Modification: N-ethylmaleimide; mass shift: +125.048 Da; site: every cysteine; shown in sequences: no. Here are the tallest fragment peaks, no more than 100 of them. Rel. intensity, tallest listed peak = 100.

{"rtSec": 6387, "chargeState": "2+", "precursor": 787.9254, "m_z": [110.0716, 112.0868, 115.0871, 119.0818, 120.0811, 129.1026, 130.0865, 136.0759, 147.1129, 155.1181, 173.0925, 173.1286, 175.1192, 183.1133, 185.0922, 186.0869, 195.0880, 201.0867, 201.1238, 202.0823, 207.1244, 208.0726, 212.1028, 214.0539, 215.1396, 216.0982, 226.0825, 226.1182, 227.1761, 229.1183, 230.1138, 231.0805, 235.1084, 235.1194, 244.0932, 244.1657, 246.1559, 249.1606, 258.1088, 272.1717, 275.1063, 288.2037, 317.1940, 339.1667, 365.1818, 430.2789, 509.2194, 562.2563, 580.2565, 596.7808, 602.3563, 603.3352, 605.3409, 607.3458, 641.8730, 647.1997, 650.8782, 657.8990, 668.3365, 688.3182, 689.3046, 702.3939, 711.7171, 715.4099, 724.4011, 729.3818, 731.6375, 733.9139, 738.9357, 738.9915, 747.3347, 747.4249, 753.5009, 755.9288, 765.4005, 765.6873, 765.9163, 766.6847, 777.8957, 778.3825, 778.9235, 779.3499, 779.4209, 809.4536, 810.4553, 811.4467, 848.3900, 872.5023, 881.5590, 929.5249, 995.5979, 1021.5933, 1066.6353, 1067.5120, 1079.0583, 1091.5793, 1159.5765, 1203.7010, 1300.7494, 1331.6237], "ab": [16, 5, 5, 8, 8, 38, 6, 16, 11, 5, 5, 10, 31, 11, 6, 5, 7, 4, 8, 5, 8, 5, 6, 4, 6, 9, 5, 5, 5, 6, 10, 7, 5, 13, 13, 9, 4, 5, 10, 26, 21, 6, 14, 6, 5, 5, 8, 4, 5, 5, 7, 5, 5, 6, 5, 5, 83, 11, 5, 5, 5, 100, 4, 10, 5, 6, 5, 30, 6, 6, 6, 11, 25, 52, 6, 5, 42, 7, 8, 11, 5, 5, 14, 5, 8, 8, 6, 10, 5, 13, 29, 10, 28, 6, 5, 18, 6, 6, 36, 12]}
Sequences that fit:
* [Acetyl]-TMPHANQPILIAAR (prob. 0.75)
Fragment matches:
110.0716: imm H
112.0868: imm R-NH3
175.1192: y1+
246.1559: y2+
275.1063: b2+
317.1940: y3+
430.2789: y4+
509.2194: b4+
580.2565: b5+
602.3563: y11++
650.8782: y12++
753.5009: y7+
778.9235: p-H2O++
779.4209: p-NH3++
881.5590: y8+
995.5979: y9+
1066.6353: y10+
1203.7010: y11+
1300.7494: y12+

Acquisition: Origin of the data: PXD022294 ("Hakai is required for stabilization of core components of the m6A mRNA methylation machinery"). This one is from Drosophila melanogaster. Experimental condition: strain: S2R+; material: cells; genotype: control knockdown (lacZ dsRNA). The protease here was trypsin. Spectra were recorded on Q Exactive Plus using HCD fragmentation.